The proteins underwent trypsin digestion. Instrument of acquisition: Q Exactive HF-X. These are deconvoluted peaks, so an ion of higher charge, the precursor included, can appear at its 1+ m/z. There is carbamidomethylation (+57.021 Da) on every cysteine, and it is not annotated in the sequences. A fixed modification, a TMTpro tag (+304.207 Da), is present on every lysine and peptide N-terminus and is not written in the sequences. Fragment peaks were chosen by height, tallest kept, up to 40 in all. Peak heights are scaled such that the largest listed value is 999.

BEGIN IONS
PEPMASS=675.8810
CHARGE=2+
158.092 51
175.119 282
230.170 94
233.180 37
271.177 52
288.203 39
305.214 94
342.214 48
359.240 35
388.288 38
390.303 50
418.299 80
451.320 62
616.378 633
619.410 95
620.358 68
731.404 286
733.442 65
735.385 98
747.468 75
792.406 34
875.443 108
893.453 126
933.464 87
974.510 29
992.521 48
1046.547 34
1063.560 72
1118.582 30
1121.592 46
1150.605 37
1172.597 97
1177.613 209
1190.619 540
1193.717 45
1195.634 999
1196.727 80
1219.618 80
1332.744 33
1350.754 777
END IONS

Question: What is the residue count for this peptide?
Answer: 10 amino acid residues.

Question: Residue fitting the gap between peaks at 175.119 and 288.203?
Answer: Subtraction gives 113.084, which matches the residue mass of leucine or isoleucine (L/I) (113.084).

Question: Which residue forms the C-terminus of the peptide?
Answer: It is arginine (R).

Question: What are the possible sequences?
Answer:
* LSDDGTVALR	near certain, 99%

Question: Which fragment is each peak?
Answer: precursor = 1350.75, y(6) = 616.38, y(7) = 731.40, y(1) = 175.12, b(6) = 893.45, b(6)-H2O = 875.44, b(4) = 735.39, cleaved tag = 305.21, y(9) = 933.46, b(1) = 418.30, b(8) = 1063.56, b(3) = 620.36, y(2)-NH3 = 271.18, y(1)-NH3 = 158.09, a(1) = 390.30, b(7) = 992.52, y(3)-NH3 = 342.21, y(2) = 288.20, y(3) = 359.24, b(5) = 792.41, b(7)-H2O = 974.51

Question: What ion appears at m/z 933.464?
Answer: The ion at m/z 933.464 is y(9), corresponding to the last 9 residues (SDDGTVALR), charge 1+.